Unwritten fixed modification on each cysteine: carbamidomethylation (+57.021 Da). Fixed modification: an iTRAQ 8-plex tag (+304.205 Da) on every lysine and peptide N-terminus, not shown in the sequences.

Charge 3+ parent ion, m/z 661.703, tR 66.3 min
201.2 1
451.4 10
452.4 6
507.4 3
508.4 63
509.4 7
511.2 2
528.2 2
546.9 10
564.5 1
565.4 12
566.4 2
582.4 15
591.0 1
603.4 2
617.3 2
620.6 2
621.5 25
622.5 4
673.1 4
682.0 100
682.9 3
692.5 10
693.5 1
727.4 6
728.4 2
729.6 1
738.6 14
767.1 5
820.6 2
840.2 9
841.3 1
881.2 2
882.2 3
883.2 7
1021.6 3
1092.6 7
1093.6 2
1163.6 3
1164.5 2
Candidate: FLPDDEAAQALGK
Estimated confidence: 0.99
Chemical formula: C75[13C]14H143N21[15N]2O27
Matched intensity: 81%
Bonds covered: 8 of 12
Observed mass: 1982.087 Da
Order taken from the database: F1-L2, P3-E6
Peak assignments: 682.0 -> b10++ | 508.4 -> y2 | 621.5 -> y3 | 582.4 -> b8++ | 738.6 -> b11++ | 565.4 -> b2 | 692.5 -> y4 | 451.4 -> y1 | 509.4 -> y2 isotope | 1092.6 -> b7 | 767.1 -> b12++ | 622.5 -> y3 isotope | 673.1 -> b10-H2O++ | 1021.6 -> b6 | 1163.6 -> b8 | 566.4 -> b2 isotope | 1093.6 -> b7 isotope | 1164.5 -> b8 isotope | 820.6 -> y5 | 693.5 -> y4 isotope

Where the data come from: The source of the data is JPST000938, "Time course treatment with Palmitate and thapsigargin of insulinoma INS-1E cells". This sample is of Rattus rattus origin. Conditions of this sample: material: INS-1E insulinoma cells; strain: INS-1E. Proteins were cut into peptides with trypsin. Precursors were fragmented using CID; instrument: LTQ Orbitrap Velos. Fragment tolerance: 0.5 m/z.